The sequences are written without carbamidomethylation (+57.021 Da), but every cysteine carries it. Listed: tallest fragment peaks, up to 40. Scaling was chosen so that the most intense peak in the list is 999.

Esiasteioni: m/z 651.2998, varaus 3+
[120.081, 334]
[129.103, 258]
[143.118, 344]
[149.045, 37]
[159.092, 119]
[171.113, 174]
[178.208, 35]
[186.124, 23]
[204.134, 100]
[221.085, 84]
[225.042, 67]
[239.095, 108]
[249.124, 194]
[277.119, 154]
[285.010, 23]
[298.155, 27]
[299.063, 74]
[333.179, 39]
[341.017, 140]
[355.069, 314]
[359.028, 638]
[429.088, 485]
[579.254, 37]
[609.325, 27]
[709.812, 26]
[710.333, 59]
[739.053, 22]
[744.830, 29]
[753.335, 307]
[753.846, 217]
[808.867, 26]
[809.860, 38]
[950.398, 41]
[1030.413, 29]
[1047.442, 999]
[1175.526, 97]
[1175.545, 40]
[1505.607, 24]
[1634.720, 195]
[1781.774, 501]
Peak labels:
204.134  y2 +GK
333.179  y3 +E
950.398  y8
1047.442  y9 +P
1175.545  y10 +K
709.812  y12++ +GW
753.335  y13++ +S
1634.720  y14 +E
1781.774  y15 +F
171.113  b2 +AV
129.103  y1-H2O
186.124  y2-H2O
1030.413  y9-NH3
744.830  y13-NH3++
808.867  y14-H2O++
143.118  a2
249.124  int(FE-CO)
277.119  int(FE)
120.081  immonium F
159.092  immonium W
Call: AVFESGWKPNMNEEEGK, very strong
Molecular formula: C85H126N22O29S
Monoisotopic mass: 1950.8782 Da
Intensity explained: 61%
Cleavages seen: 9 of 16
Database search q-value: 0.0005
Observed mass: 1950.878 Da

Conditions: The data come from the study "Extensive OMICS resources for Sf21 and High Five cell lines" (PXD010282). The study covers Spodoptera frugiperda and Trichoplusia ni. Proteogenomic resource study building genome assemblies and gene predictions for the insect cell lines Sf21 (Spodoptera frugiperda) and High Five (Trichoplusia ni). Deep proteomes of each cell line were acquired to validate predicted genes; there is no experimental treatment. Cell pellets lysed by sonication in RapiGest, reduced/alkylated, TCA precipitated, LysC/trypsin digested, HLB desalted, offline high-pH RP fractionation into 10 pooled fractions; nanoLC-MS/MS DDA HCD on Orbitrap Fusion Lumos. The sample: strain: High Five; material: cells; extract: tryptic peptides, high pH reversed-phase prefractionated; method: MaxQuant Andromeda peak list, HCD FTMS. Protease: trypsin. Peaks come from MaxQuant's processed lists, in which most multiply charged fragments are given as 1+.